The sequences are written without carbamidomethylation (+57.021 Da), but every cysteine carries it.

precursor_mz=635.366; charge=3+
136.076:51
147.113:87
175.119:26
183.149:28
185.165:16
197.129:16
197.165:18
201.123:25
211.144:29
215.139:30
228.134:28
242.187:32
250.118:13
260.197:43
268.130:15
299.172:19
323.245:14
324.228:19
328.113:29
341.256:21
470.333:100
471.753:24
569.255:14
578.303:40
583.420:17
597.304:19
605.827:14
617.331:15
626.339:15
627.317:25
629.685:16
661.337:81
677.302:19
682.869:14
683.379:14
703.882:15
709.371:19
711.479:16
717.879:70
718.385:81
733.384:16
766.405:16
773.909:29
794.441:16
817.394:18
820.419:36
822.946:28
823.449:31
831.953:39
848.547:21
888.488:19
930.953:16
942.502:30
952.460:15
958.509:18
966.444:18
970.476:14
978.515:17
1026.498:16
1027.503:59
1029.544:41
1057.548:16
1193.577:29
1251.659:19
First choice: KLVQALCNEHQIPLIK
Match confidence: 99%
Mods: only the fixed ones; Monoisotopic mass: 1903.0713 Da; Intensity explained: 56%; Cleavages seen: 13 of 15; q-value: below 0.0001; Protein match: 40S ribosomal protein S12 (100114141, A0A7M7LM97); Protein positions: 69-84; Organism: Nasonia vitripennis; Stretches of unproven order: C7-E9
Fragment assignments: 470.333 y4; 147.113 y1; 661.337 b11++; 718.385 y12++; 717.879 b12++; 260.197 y2; 831.953 y14++; 242.187 b2; 823.449 y14-NH3++; 211.144 int(IP); 773.909 y13-NH3++; 183.149 int(IP-CO); 822.946 b14++; 228.134 int(VQ); 341.256 b3; 848.547 y7; 888.488 y15++; 324.228 b3-NH3; 299.172 int(VQA); 1251.659 y10; 709.371 b12-NH3++; 597.304 b10++; 583.420 y5; 629.685 parent-NH3+++; 711.479 y6; 766.405 b13++; 617.331 y10-H2O++; 626.339 y10++; 323.245 b3-H2O; 682.869 y11++

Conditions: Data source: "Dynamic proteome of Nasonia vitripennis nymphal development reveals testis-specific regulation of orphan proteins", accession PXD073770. Species: Nasonia vitripennis. Proteins were proteolysed with trypsin. The measurements were made on Q Exactive HF.